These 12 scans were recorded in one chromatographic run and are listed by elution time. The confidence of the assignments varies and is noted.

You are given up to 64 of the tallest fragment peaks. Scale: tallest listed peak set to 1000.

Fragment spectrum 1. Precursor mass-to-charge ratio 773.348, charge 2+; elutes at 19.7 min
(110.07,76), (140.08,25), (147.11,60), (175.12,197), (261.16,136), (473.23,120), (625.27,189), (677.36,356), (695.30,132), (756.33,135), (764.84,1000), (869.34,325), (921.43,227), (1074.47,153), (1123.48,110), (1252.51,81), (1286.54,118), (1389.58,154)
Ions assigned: 175.12 is y1+ +R | 677.36 is y7+ | 921.43 is y9+ +ED | 1123.48 is y11+ +SD | 1252.51 is y12+ +E | 1389.58 is y13+ +H | 695.30 is y13++ | 625.27 is b5+ | 869.34 is b7+ +ED | 764.84 is precursor-NH3++ | 110.07 is imm. H
Leading candidate: RHESDEDSLGSSAR [probable]
Calculated mass: 1544.6815 Da; Matched intensity: 79%; Cleavages seen: 6 of 13; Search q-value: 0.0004; Measured neutral mass: 1544.681 Da

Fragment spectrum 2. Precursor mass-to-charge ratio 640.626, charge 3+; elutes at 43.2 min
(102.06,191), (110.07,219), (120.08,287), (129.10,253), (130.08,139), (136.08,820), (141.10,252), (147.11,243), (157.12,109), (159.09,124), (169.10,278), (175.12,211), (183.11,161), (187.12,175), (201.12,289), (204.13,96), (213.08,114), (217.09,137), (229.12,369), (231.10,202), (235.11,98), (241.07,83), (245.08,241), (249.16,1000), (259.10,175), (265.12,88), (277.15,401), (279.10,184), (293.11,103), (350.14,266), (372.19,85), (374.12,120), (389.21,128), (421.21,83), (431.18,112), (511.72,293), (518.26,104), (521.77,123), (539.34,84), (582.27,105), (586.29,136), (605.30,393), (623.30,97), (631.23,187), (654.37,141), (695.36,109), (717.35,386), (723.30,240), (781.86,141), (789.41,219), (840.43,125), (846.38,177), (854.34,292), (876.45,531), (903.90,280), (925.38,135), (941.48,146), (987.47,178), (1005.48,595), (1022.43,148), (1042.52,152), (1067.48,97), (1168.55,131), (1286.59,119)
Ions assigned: 147.11 is y1+ +K | 539.34 is y4+ +RHV | 654.37 is y5+ +D | 840.43 is y7+ +AD | 941.48 is y8+ +T | 1042.52 is y9+ +T | 521.77 is y9++ | 586.29 is y10++ +E | 1286.59 is y11+ +D | 717.35 is y12++ +F | 781.86 is y13++ +E | 846.38 is y14++ +E | 903.90 is y15++ +D | 229.12 is b2+ +LD | 129.10 is y1-H2O+ | 201.12 is a2+ | 374.12 is int(DEE) | 102.06 is imm. E | 110.07 is imm. H | 120.08 is imm. F
Leading candidate: LDEEFDETTADDRHVK [secure]
Calculated mass: 1918.8545 Da; Matched intensity: 29%; Cleavages seen: 12 of 15; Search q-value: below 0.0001; Measured neutral mass: 1918.856 Da

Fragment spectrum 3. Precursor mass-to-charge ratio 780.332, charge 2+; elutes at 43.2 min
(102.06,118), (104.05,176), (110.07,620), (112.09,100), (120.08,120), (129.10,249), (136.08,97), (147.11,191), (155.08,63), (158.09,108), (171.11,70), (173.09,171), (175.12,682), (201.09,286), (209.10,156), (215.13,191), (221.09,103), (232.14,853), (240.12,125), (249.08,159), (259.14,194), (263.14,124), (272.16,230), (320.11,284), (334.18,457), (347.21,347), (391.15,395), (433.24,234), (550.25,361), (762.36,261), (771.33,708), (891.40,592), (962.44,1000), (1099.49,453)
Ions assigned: 175.12 is y1+ +R | 232.14 is y2+ +G | 891.40 is y8+ | 962.44 is y9+ +A | 1099.49 is y10+ +H | 550.25 is y10++ | 201.09 is b2+ +EA | 158.09 is y1-NH3+ | 102.06 is a1+ | 173.09 is a2+ | 771.33 is precursor-H2O++ | 209.10 is int(HA) | 104.05 is imm. M | 110.07 is imm. H | 112.09 is imm. R-NH3
Leading candidate: EAMEHANGMELDGR [probable]
Calculated mass: 1558.6504 Da; Matched intensity: 62%; Cleavages seen: 6 of 13; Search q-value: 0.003; Measured neutral mass: 1558.649 Da

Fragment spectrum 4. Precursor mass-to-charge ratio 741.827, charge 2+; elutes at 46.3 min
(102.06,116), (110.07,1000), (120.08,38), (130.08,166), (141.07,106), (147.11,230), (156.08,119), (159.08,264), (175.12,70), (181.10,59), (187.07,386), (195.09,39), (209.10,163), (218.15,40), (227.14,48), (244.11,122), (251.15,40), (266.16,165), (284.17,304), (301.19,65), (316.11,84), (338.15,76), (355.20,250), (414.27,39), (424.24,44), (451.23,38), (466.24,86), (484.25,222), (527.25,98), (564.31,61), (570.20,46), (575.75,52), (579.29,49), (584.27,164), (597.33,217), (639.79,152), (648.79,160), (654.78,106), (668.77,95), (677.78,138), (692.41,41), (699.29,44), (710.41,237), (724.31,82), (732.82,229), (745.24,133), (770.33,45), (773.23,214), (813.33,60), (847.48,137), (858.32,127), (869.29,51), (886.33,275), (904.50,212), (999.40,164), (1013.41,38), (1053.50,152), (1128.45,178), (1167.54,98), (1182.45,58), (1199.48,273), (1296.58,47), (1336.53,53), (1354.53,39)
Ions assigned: 147.11 is y1+ +K | 284.17 is y2+ +H | 484.25 is y4+ +EA | 597.33 is y5+ +I | 710.41 is y6+ +L | 847.48 is y7+ +H | 424.24 is y7++ | 904.50 is y8+ +G | 1053.50 is y9+ +C[Methylthio] | 527.25 is y9++ | 1167.54 is y10+ +N | 584.27 is y10++ | 1296.58 is y11+ +E | 648.79 is y11++ | 187.07 is b2+ +GE | 316.11 is b3+ +E | 773.23 is b7+ | 886.33 is b8+ +L | 999.40 is b9+ +I | 1128.45 is b10+ +E | 1199.48 is b11+ +A | 1336.53 is b12+ +H | 668.77 is b12++ | 266.16 is y2-H2O+ | 466.24 is y4-H2O+ | 692.41 is y6-H2O+ | 575.75 is y10-NH3++ | 639.79 is y11-H2O++ | 869.29 is b8-NH3+ | 1182.45 is b11-NH3+ | 159.08 is a2+ | 745.24 is a7+ | 858.32 is a8+ | 732.82 is precursor-H2O++ | 195.09 is int(GH) | 251.15 is int(HL) | 338.15 is int(EAH) | 451.23 is int(IEAH) | 102.06 is imm. E | 110.07 is imm. H
Leading candidate: GEENC[Methylthio]GHLIEAHK [secure]
Calculated mass: 1481.6391 Da; Matched intensity: 77%; Cleavages seen: 11 of 12; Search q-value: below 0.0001; Measured neutral mass: 1481.639 Da

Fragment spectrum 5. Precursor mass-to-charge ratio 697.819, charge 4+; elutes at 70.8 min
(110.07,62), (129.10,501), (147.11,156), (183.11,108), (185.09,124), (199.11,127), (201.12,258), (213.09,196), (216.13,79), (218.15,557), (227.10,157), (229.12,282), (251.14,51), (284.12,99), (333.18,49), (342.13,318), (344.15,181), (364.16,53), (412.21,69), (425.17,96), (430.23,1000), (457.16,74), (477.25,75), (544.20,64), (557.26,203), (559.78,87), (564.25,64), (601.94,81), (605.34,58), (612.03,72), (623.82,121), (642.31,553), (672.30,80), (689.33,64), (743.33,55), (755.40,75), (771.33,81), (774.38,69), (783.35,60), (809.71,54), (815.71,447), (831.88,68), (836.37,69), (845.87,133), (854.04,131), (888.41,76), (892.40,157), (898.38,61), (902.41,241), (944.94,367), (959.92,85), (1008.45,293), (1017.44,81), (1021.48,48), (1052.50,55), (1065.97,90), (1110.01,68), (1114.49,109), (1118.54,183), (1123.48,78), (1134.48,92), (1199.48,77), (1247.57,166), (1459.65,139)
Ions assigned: 147.11 is y1+ +K | 218.15 is y2+ +A | 333.18 is y3+ +D | 430.23 is y4+ +P | 642.31 is y6+ +PD | 755.40 is y7+ +I | 1021.48 is y9+ +EH | 1118.54 is y10+ +P | 559.78 is y10++ | 623.82 is y11++ +K | 774.38 is y13++ +WD | 831.88 is y14++ +D | 944.94 is y16++ +PE | 1052.50 is y18++ +SK | 1110.01 is y19++ +D | 783.35 is y20+++ +E | 815.71 is y21+++ +P | 854.04 is y22+++ +D | 892.40 is y23+++ +D | 229.12 is b2+ +ID | 344.15 is b3+ +D | 1017.44 is b17++ | 129.10 is y1-H2O+ | 412.21 is y4-H2O+ | 201.12 is a2+ | 199.11 is int(PE-CO) | 213.09 is int(DP) | 216.13 is int(SK) | 227.10 is int(PE) | 284.12 is int(PDA) | 342.13 is int(DPE) | 364.16 is int(PEH) | 425.17 is int(PDPD) | 457.16 is int(DDPE) | 477.25 is int(PEHI) | 557.26 is int(PEDSK) | 689.33 is int(PEHIPD) | 771.33 is int(PEDWDK) | 110.07 is imm. H
Leading candidate: IDDPEDSKPEDWDKPEHIPDPDAK [secure]
Calculated mass: 2787.2511 Da; Matched intensity: 74%; Cleavages seen: 18 of 23; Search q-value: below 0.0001; Measured neutral mass: 2787.247 Da

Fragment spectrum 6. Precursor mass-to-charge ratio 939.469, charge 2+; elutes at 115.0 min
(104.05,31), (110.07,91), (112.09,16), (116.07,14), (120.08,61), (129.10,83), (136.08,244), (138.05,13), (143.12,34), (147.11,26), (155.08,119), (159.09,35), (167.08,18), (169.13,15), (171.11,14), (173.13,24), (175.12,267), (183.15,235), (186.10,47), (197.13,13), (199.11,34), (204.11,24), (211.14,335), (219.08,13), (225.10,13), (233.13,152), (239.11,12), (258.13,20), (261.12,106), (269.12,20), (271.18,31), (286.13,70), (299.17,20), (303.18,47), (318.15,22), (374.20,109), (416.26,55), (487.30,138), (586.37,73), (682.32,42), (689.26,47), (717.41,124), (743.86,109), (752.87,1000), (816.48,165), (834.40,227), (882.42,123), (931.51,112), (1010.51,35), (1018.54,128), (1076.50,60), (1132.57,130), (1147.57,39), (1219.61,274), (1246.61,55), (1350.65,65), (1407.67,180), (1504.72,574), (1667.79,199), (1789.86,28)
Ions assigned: 175.12 is y1+ +R | 303.18 is y2+ +Q | 416.26 is y3+ +L | 487.30 is y4+ +A | 586.37 is y5+ +V | 717.41 is y6+ +M | 816.48 is y7+ +V | 931.51 is y8+ +D | 1018.54 is y9+ +S | 1132.57 is y10+ +N | 1219.61 is y11+ +S | 1350.65 is y12+ +M | 1407.67 is y13+ +G | 1504.72 is y14+ +P | 752.87 is y14++ | 1667.79 is y15+ +Y | 834.40 is y15++ | 211.14 is b2+ +IP | 743.86 is y14-H2O++ | 183.15 is a2+ | 143.12 is int(VA-CO) | 155.08 is int(PG) | 171.11 is int(VA) | 219.08 is int(MS) | 233.13 is int(PY-CO) | 261.12 is int(PY) | 318.15 is int(YPG) | 104.05 is imm. M | 112.09 is imm. R-NH3 | 136.08 is imm. Y
Leading candidate: IPYPGMSNSDVMVALQR [secure]
Calculated mass: 1876.9175 Da; Matched intensity: 81%; Cleavages seen: 15 of 16; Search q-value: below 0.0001; Measured neutral mass: 1876.923 Da

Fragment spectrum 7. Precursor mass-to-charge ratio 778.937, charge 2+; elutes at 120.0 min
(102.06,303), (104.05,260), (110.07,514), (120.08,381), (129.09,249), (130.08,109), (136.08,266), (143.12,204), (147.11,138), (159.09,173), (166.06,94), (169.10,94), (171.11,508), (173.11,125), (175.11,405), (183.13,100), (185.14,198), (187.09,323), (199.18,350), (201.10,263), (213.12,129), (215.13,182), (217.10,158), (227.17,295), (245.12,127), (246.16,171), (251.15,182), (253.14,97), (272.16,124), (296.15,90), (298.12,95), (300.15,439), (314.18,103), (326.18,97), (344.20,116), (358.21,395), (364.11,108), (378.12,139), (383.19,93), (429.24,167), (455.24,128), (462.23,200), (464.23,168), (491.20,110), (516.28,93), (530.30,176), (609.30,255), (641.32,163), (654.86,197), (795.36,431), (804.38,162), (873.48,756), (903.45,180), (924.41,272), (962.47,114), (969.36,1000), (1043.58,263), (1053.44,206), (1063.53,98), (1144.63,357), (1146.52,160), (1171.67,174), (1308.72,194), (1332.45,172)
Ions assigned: 358.21 is y3+ +PNK | 429.24 is y4+ +A | 530.30 is y5+ +T | 873.48 is y8+ +PFV | 1043.58 is y10+ +GL | 1144.63 is y11+ +T | 171.11 is b2+ +VA | 300.15 is b3+ +E | 143.12 is a2+ | 272.16 is a3+ | 344.20 is int(PFV) | 516.28 is int(PFVTA) | 102.06 is imm. E | 120.08 is imm. F
Leading candidate: VAELTGLPFVTAPNK [secure]
Calculated mass: 1555.8610 Da; Matched intensity: 30%; Cleavages seen: 8 of 14; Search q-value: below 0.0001; Measured neutral mass: 1555.859 Da
Probably mixed in: AFVHWYVGEGMEEGEFSEAR (3+, m/z 777.34): 246.16 is y2+ | 455.24 is b4+ | 462.23 is y4+ | 609.30 is y5+ | 641.32 is b5+ | 795.36 is y7+ | 804.38 is b6+ | 903.45 is b7+ | 924.41 is y8+ | 1053.44 is y9+

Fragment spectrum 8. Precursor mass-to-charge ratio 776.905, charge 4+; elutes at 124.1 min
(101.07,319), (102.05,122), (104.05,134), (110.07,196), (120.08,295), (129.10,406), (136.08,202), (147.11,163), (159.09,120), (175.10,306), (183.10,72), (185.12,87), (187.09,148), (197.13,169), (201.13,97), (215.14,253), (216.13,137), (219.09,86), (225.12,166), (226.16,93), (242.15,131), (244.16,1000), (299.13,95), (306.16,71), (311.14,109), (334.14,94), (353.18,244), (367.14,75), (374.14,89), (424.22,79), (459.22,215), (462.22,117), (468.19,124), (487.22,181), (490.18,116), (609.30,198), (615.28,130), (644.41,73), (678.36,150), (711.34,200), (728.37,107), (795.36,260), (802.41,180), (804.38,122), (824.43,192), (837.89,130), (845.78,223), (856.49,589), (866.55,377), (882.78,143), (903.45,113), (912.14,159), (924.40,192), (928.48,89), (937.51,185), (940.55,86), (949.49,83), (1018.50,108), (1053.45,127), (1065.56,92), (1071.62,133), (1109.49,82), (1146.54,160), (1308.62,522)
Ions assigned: 644.41 is y6+ | 856.49 is y8+ +PD | 1071.62 is y10+ +SK | 845.78 is y22+++ | 912.14 is y24+++ +AQ | 903.45 is b15++ | 225.12 is b2-H2O+ | 353.18 is b3-H2O+ | 424.22 is b4-H2O+ | 102.05 is a1+ | 215.14 is a2+ | 104.05 is imm. M | 110.07 is imm. H
Leading candidate: ELQAQLQEQHIQVEMDISKPDLTAALR [uncertain]
Measured neutral mass: 3103.591 Da

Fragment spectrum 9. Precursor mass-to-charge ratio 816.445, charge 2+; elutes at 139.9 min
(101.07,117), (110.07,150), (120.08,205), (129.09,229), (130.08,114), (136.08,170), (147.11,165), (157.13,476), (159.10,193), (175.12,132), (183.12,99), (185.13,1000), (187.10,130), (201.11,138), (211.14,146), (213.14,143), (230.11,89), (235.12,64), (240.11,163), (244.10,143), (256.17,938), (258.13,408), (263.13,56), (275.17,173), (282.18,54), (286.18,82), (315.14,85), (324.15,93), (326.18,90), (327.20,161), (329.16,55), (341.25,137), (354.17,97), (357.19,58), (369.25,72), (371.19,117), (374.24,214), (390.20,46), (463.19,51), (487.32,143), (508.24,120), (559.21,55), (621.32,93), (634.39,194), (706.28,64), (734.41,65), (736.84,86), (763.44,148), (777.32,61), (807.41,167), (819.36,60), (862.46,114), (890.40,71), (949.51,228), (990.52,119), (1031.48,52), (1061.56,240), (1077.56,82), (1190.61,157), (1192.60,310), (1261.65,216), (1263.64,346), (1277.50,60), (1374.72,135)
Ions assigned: 275.17 is y2+ +QK | 374.24 is y3+ +V | 487.32 is y4+ +L | 634.39 is y5+ +F | 763.44 is y6+ +E | 949.51 is y7+ +W | 1192.60 is y9+ +DQ | 1263.64 is y10+ +A | 185.13 is b2+ +LA | 256.17 is b3+ +A | 369.25 is b4+ +L | 390.20 is int(EFL) | 463.19 is int(WEF) | 559.21 is int(DQWE) | 101.07 is imm. Q | 120.08 is imm. F
Leading candidate: LAALADQWEFLVQK [secure]
Calculated mass: 1630.8719 Da; Matched intensity: 41%; Cleavages seen: 10 of 13; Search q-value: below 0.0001; Measured neutral mass: 1630.875 Da
Probably mixed in: QEIAEAQQLIAIC[Methylthio]R (2+, m/z 816.41): 175.12 is y1+ | 371.19 is b3+ | 508.24 is y4+ | 621.32 is y5+ | 734.41 is y6+ | 862.46 is y7+ | 990.52 is y8+ | 1061.56 is y9+ | 1190.61 is y10+ | 1261.65 is y11+ | 1374.72 is y12+

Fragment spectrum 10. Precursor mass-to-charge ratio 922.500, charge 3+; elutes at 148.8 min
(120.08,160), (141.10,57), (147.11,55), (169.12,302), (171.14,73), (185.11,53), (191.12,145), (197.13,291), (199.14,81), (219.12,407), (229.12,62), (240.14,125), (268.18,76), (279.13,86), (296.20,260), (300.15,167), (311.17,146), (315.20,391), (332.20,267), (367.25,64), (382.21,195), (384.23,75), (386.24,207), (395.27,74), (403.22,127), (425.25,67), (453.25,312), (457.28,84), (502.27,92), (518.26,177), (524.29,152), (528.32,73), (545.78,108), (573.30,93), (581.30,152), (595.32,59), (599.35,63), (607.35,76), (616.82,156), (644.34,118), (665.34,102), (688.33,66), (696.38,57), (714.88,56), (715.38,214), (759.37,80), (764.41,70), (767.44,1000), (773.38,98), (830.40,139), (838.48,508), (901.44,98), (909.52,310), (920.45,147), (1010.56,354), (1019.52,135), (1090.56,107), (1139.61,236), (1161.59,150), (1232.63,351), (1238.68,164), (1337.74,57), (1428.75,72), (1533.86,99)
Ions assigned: 147.11 is y1+ +K | 315.20 is y3+ +PA | 386.24 is y4+ +A | 457.28 is y5+ +A | 528.32 is y6+ +A | 599.35 is y7+ +A | 767.44 is y9+ +PA | 384.23 is y9++ | 838.48 is y10+ +A | 909.52 is y11+ +A | 1010.56 is y12+ +T | 1139.61 is y13+ +E | 1238.68 is y14+ +V | 1337.74 is y15+ +V | 1533.86 is y17+ +PV | 332.20 is b3+ +AFL | 518.26 is b5+ +AD | 773.38 is b8+ +PSA | 920.45 is b9+ +F | 1019.52 is b10+ +V | 1090.56 is b11+ +A | 1161.59 is b12+ +A | 1232.63 is b13+ +A | 1428.75 is b15+ +PV | 185.11 is y4-NH3++ | 191.12 is a2+ | 197.13 is int(PV) | 229.12 is int(VE) | 240.14 is int(AAP) | 296.20 is int(PVV) | 300.15 is int(LAD) | 311.17 is int(AAAP) | 382.21 is int(PAAAA) | 395.27 is int(PVVV) | 453.25 is int(PAAAAA) | 502.27 is int(PSAFV) | 573.30 is int(PSAFVA) | 120.08 is imm. F
Leading candidate: AFLADPSAFVAAAPVVVETAAPAAAAAPAK [secure]
Calculated mass: 2764.4800 Da; Matched intensity: 71%; Cleavages seen: 21 of 29; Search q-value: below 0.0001; Measured neutral mass: 2764.478 Da

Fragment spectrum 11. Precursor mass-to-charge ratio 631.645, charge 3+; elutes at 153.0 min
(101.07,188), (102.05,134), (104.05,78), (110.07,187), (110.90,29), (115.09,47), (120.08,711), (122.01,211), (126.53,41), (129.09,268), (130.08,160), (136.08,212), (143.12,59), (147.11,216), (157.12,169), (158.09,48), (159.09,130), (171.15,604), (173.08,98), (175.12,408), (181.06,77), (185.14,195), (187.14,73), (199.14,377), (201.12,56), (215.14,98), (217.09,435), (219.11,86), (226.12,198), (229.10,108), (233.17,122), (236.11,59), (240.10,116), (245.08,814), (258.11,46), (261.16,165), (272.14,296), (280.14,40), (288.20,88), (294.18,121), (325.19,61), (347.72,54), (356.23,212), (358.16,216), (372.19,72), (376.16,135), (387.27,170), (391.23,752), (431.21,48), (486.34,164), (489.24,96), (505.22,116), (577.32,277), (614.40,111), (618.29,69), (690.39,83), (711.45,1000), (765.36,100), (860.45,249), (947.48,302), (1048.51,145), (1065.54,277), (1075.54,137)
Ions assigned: 288.20 is y2+ +LR | 387.27 is y3+ +V | 486.34 is y4+ +V | 614.40 is y5+ +Q | 711.45 is y6+ +P | 356.23 is y6++ | 860.45 is y7+ +C[Methylthio] | 947.48 is y8+ +S | 1075.54 is y9+ +Q | 358.16 is b3+ +DEL | 158.09 is y1-NH3+ | 347.72 is y6-NH3++ | 325.19 is int(PQV) | 101.07 is imm. Q | 102.05 is imm. E | 120.08 is imm. F
Leading candidate: DELFALEQSC[Methylthio]PQVVLR [secure]
Calculated mass: 1891.9172 Da; Matched intensity: 31%; Cleavages seen: 9 of 15; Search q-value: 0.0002; Measured neutral mass: 1891.913 Da

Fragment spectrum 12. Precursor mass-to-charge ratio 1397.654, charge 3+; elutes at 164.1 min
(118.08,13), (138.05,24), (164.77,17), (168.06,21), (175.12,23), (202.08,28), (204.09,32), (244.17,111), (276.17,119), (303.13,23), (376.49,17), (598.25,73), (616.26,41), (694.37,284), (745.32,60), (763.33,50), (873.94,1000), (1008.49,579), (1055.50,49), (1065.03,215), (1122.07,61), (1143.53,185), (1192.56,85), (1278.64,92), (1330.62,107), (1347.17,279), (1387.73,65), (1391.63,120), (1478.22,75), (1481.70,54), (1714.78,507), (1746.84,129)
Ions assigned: 175.12 is y1+ +R | 276.17 is y2+ +T | 1387.73 is y13+ | 694.37 is y13++ | 873.94 is y16++ +PFD | 1008.49 is y19++ +PGD | 1065.03 is y20++ +L | 1278.64 is y23++ +WQI | 1347.17 is y24++ +H | 1478.22 is y26++ +FD | 1330.62 is y36+++ | 202.08 is b2+ +SN | 303.13 is b3+ +T | 616.26 is b7+ | 763.33 is b8+ +F | 598.25 is b7-H2O+ | 745.32 is b8-H2O+
Leading candidate: SNTGGQAFPQC[Methylthio]VFDHWQILPGDPFDSASRPSQVVAETR [probable]
Calculated mass: 4189.9374 Da; Matched intensity: 69%; Cleavages seen: 13 of 37; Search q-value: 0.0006; Measured neutral mass: 4189.940 Da

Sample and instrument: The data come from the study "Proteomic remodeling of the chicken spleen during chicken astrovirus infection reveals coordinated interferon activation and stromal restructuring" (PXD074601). Sampled organism(s): Gallus gallus. Spleen homogenized in SDS buffer, FASP digestion with trypsin/LysC after TCEP reduction and MMTS alkylation; nanoAcquity UPLC RP-18 160 min gradient, Q Exactive, data-dependent top-12 MS/MS, label-free quantification. Proteolysis: trypsin. MS/MS acquired on Q Exactive.